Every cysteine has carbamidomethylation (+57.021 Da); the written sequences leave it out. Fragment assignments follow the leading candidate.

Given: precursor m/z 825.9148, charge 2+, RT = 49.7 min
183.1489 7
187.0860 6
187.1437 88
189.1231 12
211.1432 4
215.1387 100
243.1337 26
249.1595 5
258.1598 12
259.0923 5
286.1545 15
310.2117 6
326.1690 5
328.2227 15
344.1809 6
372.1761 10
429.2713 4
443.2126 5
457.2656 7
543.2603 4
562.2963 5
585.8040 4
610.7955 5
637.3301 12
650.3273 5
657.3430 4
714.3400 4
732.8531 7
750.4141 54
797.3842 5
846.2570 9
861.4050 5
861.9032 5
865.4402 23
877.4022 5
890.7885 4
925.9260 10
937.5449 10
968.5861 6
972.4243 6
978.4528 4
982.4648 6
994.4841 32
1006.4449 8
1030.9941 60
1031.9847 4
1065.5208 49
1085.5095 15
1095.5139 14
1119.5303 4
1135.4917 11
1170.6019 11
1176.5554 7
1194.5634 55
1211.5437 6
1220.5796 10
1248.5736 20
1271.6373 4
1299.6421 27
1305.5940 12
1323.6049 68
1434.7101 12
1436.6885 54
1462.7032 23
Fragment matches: 189.12: y2 +IG; 637.33: y5 +REY; 750.41: y6 +L; 865.44: y7 +D; 994.48: y8 +E; 1065.52: y9 +A; 1194.56: y10 +E; 1323.60: y11 +E; 1436.69: y12 +L; 215.14: b2 +TL; 328.22: b3 +L; 457.27: b4 +E; 657.34: b6 +EA; 1170.60: b10; 585.80: b10(2+); 1299.64: b11 +E; 650.33: b11(2+); 1462.70: b12 +Y; 1176.56: y10-H2O; 1305.59: y11-H2O; 310.21: b3-H2O; 187.14: a2; 429.27: a4; 1434.71: a12; 243.13: int LE; 259.09: int EE; 372.18: int LEE; 443.21: int LEEA; 562.30: int LREY
Putative peptide: TLLEEAEDLREYIG (confident)
Modifications: none; Theoretical neutral mass: 1649.8148 Da; Precursor mass error: +0.1 ppm; Matched intensity: 70%; Cleavages seen: 11 of 13; Species: Chaetomium thermophilum; Measured neutral mass: 1649.815 Da

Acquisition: Biological source: Thermochaetoides thermophila. Protein digestion was performed with trypsin. Run on Orbitrap Fusion Lumos, fragmented with HCD.